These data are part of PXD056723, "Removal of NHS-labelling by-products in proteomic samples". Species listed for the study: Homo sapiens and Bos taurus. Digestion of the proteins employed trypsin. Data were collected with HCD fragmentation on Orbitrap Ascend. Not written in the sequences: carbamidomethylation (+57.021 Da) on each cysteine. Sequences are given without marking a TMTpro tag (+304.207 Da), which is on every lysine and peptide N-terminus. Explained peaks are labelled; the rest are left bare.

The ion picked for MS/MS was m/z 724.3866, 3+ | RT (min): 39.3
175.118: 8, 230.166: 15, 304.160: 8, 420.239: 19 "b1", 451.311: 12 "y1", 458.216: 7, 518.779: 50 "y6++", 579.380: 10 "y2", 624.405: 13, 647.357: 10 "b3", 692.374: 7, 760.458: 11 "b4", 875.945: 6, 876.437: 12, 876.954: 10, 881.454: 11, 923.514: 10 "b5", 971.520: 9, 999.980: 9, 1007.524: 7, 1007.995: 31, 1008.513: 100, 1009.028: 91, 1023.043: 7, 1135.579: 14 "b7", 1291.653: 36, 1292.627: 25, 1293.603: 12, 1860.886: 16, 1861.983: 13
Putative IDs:
  DQVIYPDGREDQK, high
Chemical formula: C82[13C]14H153N21[15N]4O31; Monoisotopic mass: 2170.1515 Da; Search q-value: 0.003; Taxon: Homo sapiens; Residues whose order the peaks leave open: Q2-V3, P6-D7, G8-D11